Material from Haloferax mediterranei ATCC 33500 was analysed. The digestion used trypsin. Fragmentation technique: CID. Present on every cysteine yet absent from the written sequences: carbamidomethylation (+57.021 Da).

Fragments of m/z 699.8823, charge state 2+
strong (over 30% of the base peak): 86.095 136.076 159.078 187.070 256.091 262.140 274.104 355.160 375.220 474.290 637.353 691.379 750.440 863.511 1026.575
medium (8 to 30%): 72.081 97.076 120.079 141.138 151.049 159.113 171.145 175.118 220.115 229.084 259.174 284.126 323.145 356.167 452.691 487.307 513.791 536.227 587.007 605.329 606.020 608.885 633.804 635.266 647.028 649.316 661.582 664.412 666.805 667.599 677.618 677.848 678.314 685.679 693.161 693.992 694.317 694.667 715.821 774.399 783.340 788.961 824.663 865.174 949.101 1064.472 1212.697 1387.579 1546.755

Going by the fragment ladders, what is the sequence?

The neutral mass is 1397.750 Da for the 2+ precursor at m/z 699.8823.

y series, C-terminal end first, starting from the mass of water plus a proton (19.018):
y2 262.140: +243.122 = a mass that would fit D + K, or R + S
y3 375.220: +113.080 = L/I
y4 474.290: +99.070 = V
y5 637.353: +163.063 = Y
y6 750.440: +113.087 = L/I
y7 863.511: +113.071 = L/I
y8 1026.575: +163.064 = Y
Whole peptide (MH+) minus the last y ion: 372.18 = a gap, not read here

Reading the b ions from the N-terminus, with a proton (1.007) as the start:
b? 187.070: +186.063 = a mass that would fit W, or A + D, or E + G
b? 274.104: +87.034 = S
b? 536.227: +262.123 = a mass that would fit V + Y
b? 649.316: +113.089 = L/I

Joining the ladders at b 274.104 and y 1026.575: 99.09 = V

Sequence with mass gaps: [186.063 Da]SVYLLYVL[243.122 Da]. I and L are not distinguished.

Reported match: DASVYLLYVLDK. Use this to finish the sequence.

186.063 = DA (calculated 186.064)
243.122 = DK (calculated 243.122)
Whole peptide: calculated 1397.744 Da, measured 1397.750.

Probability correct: 99%
What each peak is: 86.095 = imm. L/I; 274.104 = b3; 355.160 = b4-H2O; 1026.575 = y8; 159.078 = a2; 637.353 = y5; 187.070 = b2; 863.511 = y7; 256.091 = b3-H2O; 262.140 = y2; 691.379 = parent-NH3++; 375.220 = y3; 750.440 = y6; 136.076 = imm. Y; 474.290 = y4; 536.227 = b5; 1212.697 = y10; 649.316 = b6; 72.081 = imm. V; 513.791 = y8++